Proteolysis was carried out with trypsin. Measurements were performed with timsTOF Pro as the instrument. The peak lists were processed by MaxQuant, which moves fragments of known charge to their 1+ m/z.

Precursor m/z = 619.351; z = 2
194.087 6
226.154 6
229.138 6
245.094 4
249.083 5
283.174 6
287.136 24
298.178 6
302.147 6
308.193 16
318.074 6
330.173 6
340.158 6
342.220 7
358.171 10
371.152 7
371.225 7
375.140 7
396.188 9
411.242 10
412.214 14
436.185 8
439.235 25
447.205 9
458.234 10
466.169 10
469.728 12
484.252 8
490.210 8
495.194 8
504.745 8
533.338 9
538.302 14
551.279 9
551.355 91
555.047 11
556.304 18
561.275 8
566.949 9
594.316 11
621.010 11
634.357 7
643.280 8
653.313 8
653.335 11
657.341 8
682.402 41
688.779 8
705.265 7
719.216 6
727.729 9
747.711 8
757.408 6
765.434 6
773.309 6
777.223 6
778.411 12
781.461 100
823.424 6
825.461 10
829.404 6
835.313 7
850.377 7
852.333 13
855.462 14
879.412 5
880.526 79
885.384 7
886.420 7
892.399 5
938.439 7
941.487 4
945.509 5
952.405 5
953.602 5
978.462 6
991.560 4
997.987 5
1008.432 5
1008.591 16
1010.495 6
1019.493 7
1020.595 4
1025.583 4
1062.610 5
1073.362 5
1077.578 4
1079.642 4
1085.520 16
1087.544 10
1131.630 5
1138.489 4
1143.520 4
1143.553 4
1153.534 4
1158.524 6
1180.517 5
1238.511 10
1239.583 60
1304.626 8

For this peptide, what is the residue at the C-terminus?
Lysine, K.

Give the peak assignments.
* 551.355 = y5+
* 682.402 = y6+ +M
* 781.461 = y7+ +V
* 880.526 = y8+ +V
* 1008.591 = y9+ +Q
* 1079.642 = y10+ +A
* 358.171 = b4+
* 556.304 = b6+ +VV
* 226.154 = y2-H2O+
* 991.560 = y9-NH3+
* 1062.610 = y10-NH3+
* 340.158 = b4-H2O+
* 439.235 = b5-H2O+
* 538.302 = b6-H2O+
* 287.136 = int. SAQ
* 308.193 = int. PPI

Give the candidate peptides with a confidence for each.
ASAQVVMPPIPK [0.99]